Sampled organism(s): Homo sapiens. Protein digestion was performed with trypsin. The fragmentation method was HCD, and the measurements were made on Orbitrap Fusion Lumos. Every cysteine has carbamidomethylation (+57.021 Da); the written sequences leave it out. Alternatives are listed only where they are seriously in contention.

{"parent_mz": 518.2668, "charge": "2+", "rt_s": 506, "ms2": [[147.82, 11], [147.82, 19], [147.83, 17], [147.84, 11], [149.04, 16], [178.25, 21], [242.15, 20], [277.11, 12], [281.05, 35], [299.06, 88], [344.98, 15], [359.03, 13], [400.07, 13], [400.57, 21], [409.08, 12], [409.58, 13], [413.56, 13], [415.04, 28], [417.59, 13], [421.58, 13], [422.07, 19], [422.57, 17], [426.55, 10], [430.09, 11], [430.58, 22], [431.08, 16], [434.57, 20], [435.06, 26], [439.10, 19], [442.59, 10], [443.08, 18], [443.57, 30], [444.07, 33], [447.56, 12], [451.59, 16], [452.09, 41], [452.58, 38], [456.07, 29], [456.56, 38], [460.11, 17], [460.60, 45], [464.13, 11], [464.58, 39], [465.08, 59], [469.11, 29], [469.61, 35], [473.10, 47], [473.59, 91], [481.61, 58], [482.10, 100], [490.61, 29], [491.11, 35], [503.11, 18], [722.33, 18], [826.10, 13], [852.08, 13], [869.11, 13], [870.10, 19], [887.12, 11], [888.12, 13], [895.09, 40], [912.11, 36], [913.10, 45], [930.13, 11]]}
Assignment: VTITCRASQ, 0.40
Peak identities: 722.33 (y(6))